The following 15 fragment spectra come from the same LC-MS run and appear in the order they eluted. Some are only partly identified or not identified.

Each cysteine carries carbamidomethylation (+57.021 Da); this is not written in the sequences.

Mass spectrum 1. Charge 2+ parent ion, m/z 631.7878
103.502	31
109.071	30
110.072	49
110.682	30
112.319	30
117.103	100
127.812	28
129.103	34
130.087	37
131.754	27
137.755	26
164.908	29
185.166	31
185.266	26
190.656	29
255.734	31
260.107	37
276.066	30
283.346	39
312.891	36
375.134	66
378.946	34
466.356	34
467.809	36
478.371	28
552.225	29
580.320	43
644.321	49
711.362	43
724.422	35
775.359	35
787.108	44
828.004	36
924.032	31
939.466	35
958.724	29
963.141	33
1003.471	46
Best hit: VCDLMAHMASK [45%]; or VCDLMAHM[Oxidation]AAK [35%]; or other [20%]
Observed mass: 1261.561 Da
Explained peaks (first sequence):
644.321 → y6
775.359 → y7
1003.471 → y9
260.107 → b2
375.134 → b3
129.103 → y1-H2O
130.087 → y1-NH3
110.072 → Imm-H

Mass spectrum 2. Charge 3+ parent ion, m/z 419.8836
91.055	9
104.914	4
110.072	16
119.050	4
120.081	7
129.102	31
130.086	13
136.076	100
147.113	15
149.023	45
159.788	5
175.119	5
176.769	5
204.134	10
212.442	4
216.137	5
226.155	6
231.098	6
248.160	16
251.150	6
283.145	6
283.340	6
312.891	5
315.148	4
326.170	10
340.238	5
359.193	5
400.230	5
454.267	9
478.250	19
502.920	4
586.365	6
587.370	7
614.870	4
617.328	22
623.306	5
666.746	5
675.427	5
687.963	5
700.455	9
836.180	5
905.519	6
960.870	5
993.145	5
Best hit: unidentified
Observed mass: 1256.629 Da

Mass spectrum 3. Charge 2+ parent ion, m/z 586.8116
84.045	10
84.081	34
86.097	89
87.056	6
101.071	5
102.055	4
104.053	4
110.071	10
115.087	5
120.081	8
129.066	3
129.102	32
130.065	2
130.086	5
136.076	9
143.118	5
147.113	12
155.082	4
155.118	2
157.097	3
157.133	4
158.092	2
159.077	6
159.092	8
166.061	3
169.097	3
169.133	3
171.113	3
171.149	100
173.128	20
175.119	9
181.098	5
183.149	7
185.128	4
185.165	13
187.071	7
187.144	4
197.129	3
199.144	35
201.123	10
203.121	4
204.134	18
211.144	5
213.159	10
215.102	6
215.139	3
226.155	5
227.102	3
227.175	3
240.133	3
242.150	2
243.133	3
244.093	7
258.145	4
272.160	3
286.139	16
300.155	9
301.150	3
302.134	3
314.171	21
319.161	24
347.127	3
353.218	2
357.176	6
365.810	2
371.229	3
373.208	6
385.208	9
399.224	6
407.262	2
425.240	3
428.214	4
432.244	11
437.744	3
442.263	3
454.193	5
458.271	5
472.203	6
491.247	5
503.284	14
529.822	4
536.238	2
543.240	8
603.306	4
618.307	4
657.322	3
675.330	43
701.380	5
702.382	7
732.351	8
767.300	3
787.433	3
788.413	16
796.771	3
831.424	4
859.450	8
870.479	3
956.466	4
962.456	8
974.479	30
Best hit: no confident match
Observed mass: 1171.609 Da

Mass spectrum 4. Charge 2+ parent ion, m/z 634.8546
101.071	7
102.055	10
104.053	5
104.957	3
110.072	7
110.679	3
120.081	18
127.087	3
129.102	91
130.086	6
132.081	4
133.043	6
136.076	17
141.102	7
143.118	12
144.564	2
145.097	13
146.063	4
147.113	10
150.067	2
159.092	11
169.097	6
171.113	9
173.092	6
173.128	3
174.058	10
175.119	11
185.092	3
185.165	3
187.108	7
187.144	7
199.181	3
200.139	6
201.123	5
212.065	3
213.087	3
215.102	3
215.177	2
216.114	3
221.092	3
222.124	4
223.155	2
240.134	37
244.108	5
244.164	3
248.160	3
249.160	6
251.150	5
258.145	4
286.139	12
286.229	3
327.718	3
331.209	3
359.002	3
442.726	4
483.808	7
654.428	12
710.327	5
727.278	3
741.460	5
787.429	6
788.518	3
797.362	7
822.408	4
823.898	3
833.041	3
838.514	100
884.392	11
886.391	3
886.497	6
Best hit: no confident match
Observed mass: 1267.695 Da

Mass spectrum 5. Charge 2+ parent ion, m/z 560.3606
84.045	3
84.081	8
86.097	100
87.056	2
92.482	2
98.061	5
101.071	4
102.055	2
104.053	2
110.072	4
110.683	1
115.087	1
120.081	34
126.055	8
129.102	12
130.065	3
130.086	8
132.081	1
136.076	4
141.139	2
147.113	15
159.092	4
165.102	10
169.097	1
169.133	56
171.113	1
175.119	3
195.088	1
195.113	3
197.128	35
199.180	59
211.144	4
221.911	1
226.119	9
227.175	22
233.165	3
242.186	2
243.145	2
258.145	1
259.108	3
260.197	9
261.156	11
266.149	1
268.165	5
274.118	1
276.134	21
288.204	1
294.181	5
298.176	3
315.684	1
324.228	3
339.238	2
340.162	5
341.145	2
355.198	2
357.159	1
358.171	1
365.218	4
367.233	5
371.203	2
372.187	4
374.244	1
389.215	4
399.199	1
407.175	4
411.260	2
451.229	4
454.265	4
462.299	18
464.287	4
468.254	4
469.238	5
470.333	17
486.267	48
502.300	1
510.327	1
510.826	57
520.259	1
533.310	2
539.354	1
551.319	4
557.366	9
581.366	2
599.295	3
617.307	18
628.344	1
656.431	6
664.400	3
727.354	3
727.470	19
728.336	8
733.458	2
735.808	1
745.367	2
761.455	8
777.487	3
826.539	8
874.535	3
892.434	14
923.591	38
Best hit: unassigned
Observed mass: 1118.707 Da
Part of the spectrum fits: LIFQMPQNK/2 at m/z 559.80, with y1 147.113, b2 227.175, y2 261.156, b3 374.244, y3 389.215, y4 486.267, b4 502.300, y5 617.307, y6 745.367, y7 892.434

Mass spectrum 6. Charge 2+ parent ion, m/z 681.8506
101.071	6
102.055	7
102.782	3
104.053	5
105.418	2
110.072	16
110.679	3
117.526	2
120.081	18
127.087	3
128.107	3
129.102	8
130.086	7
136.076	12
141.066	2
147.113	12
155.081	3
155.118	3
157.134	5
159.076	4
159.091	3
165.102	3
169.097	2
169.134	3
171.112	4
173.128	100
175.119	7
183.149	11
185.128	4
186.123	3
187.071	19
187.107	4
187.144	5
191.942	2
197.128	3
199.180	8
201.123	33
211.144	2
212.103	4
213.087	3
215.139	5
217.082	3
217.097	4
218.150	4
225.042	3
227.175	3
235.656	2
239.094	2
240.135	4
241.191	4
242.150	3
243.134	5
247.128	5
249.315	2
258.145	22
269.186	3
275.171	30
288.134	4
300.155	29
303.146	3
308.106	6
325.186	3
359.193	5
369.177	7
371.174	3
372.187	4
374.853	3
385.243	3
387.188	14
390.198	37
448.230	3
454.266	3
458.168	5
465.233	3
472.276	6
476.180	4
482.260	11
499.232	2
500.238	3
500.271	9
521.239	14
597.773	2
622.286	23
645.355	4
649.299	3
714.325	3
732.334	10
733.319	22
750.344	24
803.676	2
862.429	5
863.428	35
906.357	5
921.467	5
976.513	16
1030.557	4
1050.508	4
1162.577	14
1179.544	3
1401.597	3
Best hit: unknown
Observed mass: 1361.687 Da

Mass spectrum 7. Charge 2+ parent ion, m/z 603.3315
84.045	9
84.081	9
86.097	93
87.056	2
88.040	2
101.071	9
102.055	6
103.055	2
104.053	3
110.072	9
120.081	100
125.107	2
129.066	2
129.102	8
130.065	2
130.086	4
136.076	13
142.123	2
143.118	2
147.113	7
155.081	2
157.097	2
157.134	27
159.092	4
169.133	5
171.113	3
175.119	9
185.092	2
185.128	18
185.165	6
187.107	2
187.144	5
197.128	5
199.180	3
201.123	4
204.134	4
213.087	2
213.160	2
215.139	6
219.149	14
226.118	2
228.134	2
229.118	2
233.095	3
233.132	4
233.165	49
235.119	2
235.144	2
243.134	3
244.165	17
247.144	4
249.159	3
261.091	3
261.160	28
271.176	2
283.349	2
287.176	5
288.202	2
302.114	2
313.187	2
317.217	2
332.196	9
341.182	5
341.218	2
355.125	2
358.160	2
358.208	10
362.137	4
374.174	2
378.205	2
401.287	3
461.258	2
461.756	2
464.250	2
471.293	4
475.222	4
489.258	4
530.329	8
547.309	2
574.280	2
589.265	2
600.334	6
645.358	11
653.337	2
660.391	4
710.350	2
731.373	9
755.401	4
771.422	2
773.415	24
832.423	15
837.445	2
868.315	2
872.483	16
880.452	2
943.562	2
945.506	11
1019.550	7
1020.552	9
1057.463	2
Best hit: unknown
Observed mass: 1204.648 Da

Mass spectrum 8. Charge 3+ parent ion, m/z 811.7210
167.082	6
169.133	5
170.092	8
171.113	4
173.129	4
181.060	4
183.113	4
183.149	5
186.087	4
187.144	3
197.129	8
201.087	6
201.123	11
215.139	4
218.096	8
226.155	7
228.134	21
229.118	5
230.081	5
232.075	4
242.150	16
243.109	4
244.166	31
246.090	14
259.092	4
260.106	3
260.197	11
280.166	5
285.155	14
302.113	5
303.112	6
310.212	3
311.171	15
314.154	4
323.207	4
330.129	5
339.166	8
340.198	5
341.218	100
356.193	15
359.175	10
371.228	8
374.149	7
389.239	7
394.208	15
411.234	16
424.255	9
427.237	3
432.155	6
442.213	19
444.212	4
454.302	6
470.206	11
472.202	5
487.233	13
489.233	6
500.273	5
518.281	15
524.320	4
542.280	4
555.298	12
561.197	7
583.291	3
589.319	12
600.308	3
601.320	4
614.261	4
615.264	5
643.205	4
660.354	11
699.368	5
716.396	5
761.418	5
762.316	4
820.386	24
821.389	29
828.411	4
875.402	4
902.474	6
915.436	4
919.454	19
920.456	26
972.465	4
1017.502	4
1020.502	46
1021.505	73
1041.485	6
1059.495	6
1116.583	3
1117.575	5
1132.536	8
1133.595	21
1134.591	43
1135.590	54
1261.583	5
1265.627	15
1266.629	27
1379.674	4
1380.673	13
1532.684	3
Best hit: unidentified
Observed mass: 2432.141 Da

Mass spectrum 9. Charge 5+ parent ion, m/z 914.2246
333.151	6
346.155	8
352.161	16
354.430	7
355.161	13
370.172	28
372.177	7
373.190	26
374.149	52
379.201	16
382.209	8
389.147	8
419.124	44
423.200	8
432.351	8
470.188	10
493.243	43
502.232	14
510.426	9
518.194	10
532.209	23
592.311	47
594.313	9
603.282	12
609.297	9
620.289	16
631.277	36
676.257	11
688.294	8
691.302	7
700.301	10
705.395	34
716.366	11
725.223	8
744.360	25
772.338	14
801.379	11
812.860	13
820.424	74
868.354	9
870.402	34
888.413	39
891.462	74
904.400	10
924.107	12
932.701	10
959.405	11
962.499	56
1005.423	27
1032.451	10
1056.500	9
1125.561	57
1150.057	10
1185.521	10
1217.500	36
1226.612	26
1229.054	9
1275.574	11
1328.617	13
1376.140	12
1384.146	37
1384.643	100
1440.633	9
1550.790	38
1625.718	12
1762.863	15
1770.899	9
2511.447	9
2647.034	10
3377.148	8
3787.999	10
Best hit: not identified
Observed mass: 4566.087 Da

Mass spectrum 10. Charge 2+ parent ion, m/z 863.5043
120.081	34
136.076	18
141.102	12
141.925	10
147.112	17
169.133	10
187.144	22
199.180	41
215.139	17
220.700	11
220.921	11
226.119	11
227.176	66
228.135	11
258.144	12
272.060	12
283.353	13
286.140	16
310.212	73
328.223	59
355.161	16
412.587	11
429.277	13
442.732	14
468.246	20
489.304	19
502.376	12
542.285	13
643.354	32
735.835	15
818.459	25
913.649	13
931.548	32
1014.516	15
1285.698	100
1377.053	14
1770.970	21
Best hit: no confident match
Observed mass: 1724.994 Da

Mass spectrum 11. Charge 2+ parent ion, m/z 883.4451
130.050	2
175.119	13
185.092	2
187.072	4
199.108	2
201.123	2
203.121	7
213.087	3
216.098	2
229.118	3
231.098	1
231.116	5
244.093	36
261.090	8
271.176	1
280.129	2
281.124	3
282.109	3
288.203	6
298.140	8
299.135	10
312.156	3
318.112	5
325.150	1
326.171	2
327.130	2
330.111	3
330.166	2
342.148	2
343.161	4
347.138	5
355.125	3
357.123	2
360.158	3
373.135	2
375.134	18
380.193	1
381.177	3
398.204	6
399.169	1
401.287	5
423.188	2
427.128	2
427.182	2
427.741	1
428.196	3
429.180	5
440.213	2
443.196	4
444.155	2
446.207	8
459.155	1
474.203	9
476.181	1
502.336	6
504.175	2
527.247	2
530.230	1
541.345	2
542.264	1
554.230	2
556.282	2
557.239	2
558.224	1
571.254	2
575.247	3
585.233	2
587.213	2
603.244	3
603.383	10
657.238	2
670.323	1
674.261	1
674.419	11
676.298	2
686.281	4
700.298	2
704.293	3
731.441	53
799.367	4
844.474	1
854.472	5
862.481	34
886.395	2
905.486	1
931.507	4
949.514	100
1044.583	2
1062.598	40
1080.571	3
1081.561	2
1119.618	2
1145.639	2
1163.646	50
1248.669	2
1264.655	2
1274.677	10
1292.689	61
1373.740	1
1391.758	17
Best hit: no peptide assigned
Observed mass: 1764.876 Da

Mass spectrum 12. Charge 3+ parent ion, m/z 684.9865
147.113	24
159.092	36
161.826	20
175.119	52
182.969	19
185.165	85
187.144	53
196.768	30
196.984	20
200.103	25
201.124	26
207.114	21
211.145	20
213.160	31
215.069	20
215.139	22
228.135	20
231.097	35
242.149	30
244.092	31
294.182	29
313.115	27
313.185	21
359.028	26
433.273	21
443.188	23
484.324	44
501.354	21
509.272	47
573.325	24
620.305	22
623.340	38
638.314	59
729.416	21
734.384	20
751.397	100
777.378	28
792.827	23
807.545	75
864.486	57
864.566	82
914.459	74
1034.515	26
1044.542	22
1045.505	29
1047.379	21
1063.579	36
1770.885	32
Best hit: unassigned
Observed mass: 2051.938 Da

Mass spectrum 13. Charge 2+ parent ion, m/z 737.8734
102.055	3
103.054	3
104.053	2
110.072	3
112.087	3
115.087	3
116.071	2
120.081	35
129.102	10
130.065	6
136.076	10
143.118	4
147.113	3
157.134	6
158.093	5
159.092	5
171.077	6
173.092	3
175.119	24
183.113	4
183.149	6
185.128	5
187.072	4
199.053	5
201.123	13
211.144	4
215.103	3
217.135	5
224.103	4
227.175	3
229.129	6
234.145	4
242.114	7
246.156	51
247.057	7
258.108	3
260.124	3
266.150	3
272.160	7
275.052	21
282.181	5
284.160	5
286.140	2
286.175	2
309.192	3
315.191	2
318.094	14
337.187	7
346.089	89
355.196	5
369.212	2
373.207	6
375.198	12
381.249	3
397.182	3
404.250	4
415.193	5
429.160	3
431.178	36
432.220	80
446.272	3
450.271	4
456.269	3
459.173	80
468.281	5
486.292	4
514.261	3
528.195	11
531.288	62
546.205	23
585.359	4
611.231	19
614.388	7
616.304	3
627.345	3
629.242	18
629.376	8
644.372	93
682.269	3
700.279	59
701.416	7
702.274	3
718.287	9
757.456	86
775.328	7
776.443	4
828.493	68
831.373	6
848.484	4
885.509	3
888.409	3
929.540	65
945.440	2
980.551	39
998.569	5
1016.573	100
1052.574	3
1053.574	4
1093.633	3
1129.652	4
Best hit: unidentified
Observed mass: 1473.732 Da

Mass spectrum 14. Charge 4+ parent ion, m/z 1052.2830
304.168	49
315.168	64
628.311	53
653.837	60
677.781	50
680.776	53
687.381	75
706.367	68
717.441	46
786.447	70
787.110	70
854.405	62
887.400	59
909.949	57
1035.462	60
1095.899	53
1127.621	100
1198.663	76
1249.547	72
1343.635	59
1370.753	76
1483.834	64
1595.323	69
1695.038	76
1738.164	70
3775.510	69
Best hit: unknown
Observed mass: 4205.103 Da

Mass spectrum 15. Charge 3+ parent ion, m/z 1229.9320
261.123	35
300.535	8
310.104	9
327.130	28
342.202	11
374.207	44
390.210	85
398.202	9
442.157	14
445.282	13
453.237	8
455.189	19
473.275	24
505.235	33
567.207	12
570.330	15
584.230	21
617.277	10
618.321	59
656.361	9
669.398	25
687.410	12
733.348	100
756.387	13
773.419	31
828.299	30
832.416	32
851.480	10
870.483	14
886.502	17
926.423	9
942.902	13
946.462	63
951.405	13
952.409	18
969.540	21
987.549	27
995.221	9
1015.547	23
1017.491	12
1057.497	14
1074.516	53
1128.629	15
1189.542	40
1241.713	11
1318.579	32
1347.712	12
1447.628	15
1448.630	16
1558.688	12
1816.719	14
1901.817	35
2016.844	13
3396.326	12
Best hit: unidentified
Observed mass: 3686.774 Da

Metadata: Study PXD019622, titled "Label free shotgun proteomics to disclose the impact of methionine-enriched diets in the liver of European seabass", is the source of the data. The sample comes from Dicentrarchus labrax. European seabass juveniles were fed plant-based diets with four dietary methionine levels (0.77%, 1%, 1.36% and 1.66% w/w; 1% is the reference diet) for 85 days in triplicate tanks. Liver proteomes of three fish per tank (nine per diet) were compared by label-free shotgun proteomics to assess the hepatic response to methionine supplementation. Sample conditions: material: liver; time: 85 days of feeding. The proteins had been digested by trypsin. The instrument was Q Exactive.